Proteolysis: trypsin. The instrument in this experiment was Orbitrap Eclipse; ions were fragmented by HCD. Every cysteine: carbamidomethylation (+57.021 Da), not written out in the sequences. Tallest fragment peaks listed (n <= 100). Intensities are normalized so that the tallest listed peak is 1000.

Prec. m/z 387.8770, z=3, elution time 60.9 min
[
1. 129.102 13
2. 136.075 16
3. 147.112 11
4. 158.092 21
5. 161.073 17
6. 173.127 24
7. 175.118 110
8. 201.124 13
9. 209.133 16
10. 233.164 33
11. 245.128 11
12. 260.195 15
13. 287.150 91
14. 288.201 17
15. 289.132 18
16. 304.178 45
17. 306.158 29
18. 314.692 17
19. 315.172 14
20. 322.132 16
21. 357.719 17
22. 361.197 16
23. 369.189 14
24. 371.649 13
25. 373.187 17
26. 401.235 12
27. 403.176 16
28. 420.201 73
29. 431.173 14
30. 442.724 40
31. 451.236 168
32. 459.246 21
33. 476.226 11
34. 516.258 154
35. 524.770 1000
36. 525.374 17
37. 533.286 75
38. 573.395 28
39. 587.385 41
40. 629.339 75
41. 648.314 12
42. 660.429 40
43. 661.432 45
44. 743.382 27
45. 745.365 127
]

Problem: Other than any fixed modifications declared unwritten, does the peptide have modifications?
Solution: Nope.

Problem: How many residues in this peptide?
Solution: Its length is 9 residues.

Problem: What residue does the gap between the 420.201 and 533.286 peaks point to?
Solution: Gap of 113.085 observed, consistent with residue mass 113.084 for leucine or isoleucine (L/I).

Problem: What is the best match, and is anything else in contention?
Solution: LFRPDLNMR
Probability correct: 99%
Could also be: none found

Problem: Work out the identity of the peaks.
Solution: 158.092 is y1-NH3; 175.118 is y1; 209.133 is b3(2+); 233.164 is a2; 289.132 is y2-NH3; 304.178 is internal FR; 306.158 is y2; 315.172 is b5(2+); 369.189 is internal RPD; 373.187 is y6(2+); 403.176 is y3-NH3; 420.201 is y3; 442.724 is y7-NH3(2+); 451.236 is y7(2+); 516.258 is y4-NH3; 524.770 is y8(2+); 533.286 is y4; 629.339 is b5; 648.314 is y5; 745.365 is y6

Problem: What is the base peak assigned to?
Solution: The ion at m/z 524.770 is y8(2+), corresponding to the last 8 residues (FRPDLNMR), charge 2+.

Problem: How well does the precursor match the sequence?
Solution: Calc. m/z 387.8781, error -2.8 ppm.